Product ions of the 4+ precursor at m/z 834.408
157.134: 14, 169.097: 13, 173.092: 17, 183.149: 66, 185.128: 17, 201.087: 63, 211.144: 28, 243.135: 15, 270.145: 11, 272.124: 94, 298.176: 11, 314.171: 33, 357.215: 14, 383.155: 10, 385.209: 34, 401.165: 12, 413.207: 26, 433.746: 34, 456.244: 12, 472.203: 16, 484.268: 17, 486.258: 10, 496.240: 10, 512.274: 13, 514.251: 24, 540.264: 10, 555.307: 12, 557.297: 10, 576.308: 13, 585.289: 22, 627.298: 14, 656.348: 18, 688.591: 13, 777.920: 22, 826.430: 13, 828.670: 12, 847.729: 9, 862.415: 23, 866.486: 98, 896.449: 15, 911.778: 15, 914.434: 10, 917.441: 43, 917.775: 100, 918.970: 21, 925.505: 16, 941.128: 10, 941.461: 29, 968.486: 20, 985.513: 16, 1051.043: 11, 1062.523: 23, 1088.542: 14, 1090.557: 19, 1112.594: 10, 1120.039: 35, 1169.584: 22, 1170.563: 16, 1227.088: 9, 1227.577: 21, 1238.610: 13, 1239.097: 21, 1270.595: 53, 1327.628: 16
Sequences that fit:
1. AEALEAPISDVDGMVIGGHSDTGM[Oxidation]VPLTAHATR: 0.98
Modifications: oxidation on M24; Formula: C140H228N40O50S2; Calculated mass: 3333.5969 Da; Backbone bonds with an ion: 19 of 32; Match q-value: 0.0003; Protein: Malate dehydrogenase (mdh, F0RGC3); Position in protein: 157-189; Organism: Cellulophaga lytica; Cleavage: one end was not made by the enzyme; Residues whose order the peaks leave open: P7-I8, G13-M14, G17-G23, M24-V25, P26-L27, H30-R33
Ion assignments:
157.134: 14 [int AL-CO], 169.097: 13 [int AP], 173.092: 17 [a(2)], 183.149: 66 [int PI-CO], 185.128: 17 [int AL], 201.087: 63 [b(2)], 211.144: 28 [int PI], 243.135: 15 [int LE], 270.145: 11 [n/a], 272.124: 94 [b(3)], 298.176: 11 [int PIS], 314.171: 33 [int EAL], 357.215: 14 [a(4)], 383.155: 10 [n/a], 385.209: 34 [b(4)], 401.165: 12 [n/a], 413.207: 26 [int PISD], 433.746: 34 [y(8) 2+], 456.244: 12 [n/a], 472.203: 16 [n/a], 484.268: 17 [y(4)], 486.258: 10 [a(5)], 496.240: 10 [b(5)-H2O], 512.274: 13 [int PISDV], 514.251: 24 [b(5)], 540.264: 10 [n/a], 555.307: 12 [y(5)], 557.297: 10 [a(6)], 576.308: 13 [y(11)-H2O 2+], 585.289: 22 [b(6)], 627.298: 14 [int PISDVD], 656.348: 18 [y(6)], 688.591: 13 [n/a], 777.920: 22 [n/a], 826.430: 13 [n/a], 828.670: 12 [n/a], 847.729: 9 [n/a], 862.415: 23 [y(17) 2+], 866.486: 98 [y(8)], 896.449: 15 [n/a], 911.778: 15 [n/a], 914.434: 10 [n/a], 917.441: 43 [y(27) 3+], 917.775: 100 [y(27) 3+ isotope], 918.970: 21 [y(18) 2+], 925.505: 16 [n/a], 941.128: 10 [y(28) 3+], 941.461: 29 [y(28) 3+ isotope], 968.486: 20 [y(19) 2+], 985.513: 16 [n/a], 1051.043: 11 [n/a], 1062.523: 23 [y(21) 2+], 1088.542: 14 [y(32) 3+], 1090.557: 19 [n/a], 1112.594: 10 [y(10)], 1120.039: 35 [y(22) 2+], 1169.584: 22 [y(23) 2+], 1170.563: 16 [n/a], 1227.088: 9 [y(24) 2+], 1227.577: 21 [n/a], 1238.610: 13 [n/a], 1239.097: 21 [n/a], 1270.595: 53 [y(25) 2+], 1327.628: 16 [n/a]

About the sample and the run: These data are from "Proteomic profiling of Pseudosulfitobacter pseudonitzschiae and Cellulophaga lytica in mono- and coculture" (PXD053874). Species listed for the study: Cellulophaga lytica and Pseudosulfitobacter pseudonitzschiae. Experimental condition: material: cells from agar colonies; medium: RMAR agar (1.2% agar). Digest: trypsin. Measured on Orbitrap Exploris 480 (HCD).